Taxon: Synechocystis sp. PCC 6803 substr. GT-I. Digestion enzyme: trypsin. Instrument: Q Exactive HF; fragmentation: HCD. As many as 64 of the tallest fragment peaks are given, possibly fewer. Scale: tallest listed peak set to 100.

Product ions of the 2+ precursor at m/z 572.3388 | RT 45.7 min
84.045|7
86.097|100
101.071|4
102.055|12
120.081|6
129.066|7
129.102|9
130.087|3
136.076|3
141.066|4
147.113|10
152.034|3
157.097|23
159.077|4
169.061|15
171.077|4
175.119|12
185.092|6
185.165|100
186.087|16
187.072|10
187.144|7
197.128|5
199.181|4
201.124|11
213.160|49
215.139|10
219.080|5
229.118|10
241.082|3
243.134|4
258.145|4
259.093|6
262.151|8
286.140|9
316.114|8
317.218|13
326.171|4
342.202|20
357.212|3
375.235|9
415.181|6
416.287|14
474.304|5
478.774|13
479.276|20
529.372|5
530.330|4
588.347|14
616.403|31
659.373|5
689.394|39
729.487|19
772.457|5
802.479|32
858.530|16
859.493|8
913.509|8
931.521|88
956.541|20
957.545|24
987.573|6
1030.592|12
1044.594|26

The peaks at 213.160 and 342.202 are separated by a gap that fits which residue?
The gap amounts to 129.042; the matching residue is glutamate (E) at residue mass 129.043.

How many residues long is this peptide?
Its length is 10 residues.

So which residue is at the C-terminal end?
Arginine [R].

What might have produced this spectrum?
IVELTNVLSR
Est. probability: 0.90

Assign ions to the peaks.
84.045 (Imm-E-H2O), 86.097 (Imm-L/I), 102.055 (Imm-E), 175.119 (y1), 185.165 (a2), 187.144 (int(LT-CO)), 197.128 (int(LT-H2O)), 201.124 (int(LS)), 213.160 (b2), 215.139 (int(LT)), 229.118 (int(VE)), 243.134 (int(EL)), 262.151 (y2), 342.202 (b3), 375.235 (y3), 474.304 (y4), 588.347 (y5), 689.394 (y6), 802.479 (y7), 913.509 (y8-H2O), 931.521 (y8), 1030.592 (y9)

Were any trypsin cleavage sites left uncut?
Zero missed sites.

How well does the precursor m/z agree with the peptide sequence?
Theoretical m/z 572.3402; mass error -2.5 ppm.

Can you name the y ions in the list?
y1, y2, y3, y4, y5, y6, y7, y8 and y9.